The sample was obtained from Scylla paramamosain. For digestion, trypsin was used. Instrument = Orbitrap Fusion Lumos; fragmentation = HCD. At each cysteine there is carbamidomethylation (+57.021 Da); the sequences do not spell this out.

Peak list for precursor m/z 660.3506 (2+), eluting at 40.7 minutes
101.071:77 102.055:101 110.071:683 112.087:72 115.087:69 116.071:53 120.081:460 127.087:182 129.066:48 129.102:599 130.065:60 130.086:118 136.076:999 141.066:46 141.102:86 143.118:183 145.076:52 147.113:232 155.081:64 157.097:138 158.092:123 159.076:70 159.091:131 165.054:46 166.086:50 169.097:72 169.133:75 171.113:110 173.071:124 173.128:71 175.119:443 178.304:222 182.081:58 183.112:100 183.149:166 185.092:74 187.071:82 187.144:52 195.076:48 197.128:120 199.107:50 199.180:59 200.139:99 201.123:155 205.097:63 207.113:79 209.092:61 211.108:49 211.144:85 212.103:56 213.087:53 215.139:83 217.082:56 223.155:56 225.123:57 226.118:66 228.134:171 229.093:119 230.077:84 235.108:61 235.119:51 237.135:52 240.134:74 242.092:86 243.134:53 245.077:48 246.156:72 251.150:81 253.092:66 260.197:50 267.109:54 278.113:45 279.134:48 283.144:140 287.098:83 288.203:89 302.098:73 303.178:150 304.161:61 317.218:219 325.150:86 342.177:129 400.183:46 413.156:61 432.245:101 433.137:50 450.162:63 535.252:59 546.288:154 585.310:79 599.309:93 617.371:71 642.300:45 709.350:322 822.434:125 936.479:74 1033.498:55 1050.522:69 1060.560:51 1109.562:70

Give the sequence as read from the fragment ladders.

Precursor at m/z 660.3506 and 2+, hence neutral mass 1318.687 Da.

Stepping through the y ions from the C-terminus, beginning from water plus a proton (19.018):
y1 147.113: +128.095 = K
y2 260.197: +113.084 = L/I
y3 317.218: +57.021 = G
y4 432.245: +115.027 = D
y5 546.288: +114.043 = N
y6 709.350: +163.062 = Y
y7 822.434: +113.084 = L/I
y8 936.479: +114.045 = N
y9 1050.522: +114.043 = N
Step from the final y ion to the whole peptide (MH+): 269.17 = a gap that could be L/I + R

These steps get as far as {269.17}NNLYNDGLK, leaving the gaps open. Read L as L or I.

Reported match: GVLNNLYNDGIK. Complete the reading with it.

269.17 = GVL (calculated 269.174)
The peptide's calculated mass is 1318.688 Da.

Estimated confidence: firm
Interpreted peaks: a2+ = 129.102; y1-NH3+ = 130.086; imm. Y = 136.076; y1+ = 147.113; b2+ = 157.097; y2+ = 260.197; int(NDG) = 287.098; y3+ = 317.218; int(LNN) = 342.177; int(NDGI) = 400.183; y4+ = 432.245; int(YNDG) = 450.162; y5+ = 546.288; y6+ = 709.350; y7+ = 822.434; y8+ = 936.479; y9-NH3+ = 1033.498; y9+ = 1050.522